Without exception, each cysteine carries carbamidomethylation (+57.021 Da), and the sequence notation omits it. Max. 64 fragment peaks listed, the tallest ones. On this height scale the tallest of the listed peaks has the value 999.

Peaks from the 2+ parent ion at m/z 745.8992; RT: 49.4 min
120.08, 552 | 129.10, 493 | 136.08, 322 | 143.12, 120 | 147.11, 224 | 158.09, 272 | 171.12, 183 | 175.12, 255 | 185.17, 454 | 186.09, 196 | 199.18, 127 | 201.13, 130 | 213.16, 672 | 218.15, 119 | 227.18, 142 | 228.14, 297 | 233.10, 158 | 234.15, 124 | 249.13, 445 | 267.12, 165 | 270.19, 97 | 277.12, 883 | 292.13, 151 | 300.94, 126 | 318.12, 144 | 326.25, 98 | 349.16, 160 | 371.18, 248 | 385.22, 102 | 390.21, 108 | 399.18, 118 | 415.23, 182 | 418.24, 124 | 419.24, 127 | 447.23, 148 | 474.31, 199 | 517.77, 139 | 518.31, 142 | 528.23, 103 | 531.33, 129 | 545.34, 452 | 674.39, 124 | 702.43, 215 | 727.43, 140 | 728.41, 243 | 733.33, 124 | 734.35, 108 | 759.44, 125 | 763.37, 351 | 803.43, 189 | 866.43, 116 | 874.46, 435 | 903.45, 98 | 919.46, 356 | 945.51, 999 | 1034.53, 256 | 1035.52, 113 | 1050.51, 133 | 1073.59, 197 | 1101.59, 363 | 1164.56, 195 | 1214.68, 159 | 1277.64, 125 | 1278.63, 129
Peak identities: 120.08 = immonium F | 129.10 = y1-H2O | 147.11 = y1 | 228.14 = internal GVA | 234.15 = y2 | 249.13 = a2 | 270.19 = internal LGV | 277.12 = b2 | 390.21 = b3 | 419.24 = a4 | 447.23 = b4 | 545.34 = y5 | 803.43 = y7 | 874.46 = y8 | 945.51 = y9 | 1101.59 = y11 | 1214.68 = y12
Sequence: FELGVAAEEPTISK, very high
Molecular formula: C67H107N15O23; Precursor mass error: +11.7 ppm; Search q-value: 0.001; Order not fixed by the main ion series: F1-E2, P10-I12

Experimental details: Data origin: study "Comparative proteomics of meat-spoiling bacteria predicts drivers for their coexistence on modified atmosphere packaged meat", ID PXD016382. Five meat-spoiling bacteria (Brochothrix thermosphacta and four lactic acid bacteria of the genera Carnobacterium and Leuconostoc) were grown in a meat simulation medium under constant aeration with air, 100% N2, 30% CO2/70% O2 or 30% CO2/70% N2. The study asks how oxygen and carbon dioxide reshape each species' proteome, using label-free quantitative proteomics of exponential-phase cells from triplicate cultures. Conditions of this sample: material: bacterial cells; medium: meat simulation medium; time: exponential growth phase. For digestion, trypsin was used. Tandem mass spectra were obtained on Q Exactive HF-X by means of HCD fragmentation.